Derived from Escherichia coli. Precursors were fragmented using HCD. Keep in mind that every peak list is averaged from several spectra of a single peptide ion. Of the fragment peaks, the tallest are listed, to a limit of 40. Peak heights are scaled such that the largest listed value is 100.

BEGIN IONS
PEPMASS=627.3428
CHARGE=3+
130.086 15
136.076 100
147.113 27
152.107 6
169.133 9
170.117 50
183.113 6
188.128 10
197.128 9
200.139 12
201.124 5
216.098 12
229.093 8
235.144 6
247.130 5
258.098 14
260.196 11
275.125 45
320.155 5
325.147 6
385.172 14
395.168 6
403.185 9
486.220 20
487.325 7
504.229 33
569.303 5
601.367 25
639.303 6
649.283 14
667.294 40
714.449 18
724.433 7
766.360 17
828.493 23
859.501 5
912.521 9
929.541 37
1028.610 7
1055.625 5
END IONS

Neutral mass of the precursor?
The m/z less the proton mass (1.00728), all multiplied by 3, is 1879.007 Da.

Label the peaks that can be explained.
| m/z | ion |
|---|---|
| 147.11 | y1 |
| 260.20 | y2 |
| 487.33 | y4 |
| 601.37 | y5 |
| 714.45 | y6 |
| 828.49 | y7 |
| 929.54 | y8 |
| 1028.61 | y9 |
| 130.09 | y1-NH3 |
| 912.52 | y8-NH3 |
| 183.11 | int VT-H2O |
| 201.12 | int VT |
| 216.10 | int TN |
| 229.09 | int NN |
| 247.13 | int HH-CO |
| 275.13 | int HH |
| 403.19 | int HHQ |
| 504.23 | int HHQT |
| 136.08 | immonium Y |

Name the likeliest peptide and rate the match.
GKHHQTYVTNLNNLIK, probability 0.99

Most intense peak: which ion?
The peak at m/z 136.076 is assigned to immonium Y, which represents the immonium ion of tyrosine.

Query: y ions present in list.
y1, y2, y4, y5, y6, y7, y8 and y9.

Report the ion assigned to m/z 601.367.
The peak at m/z 601.367 belongs to y5, i.e. the last 5 residues (NNLIK), charge 1+.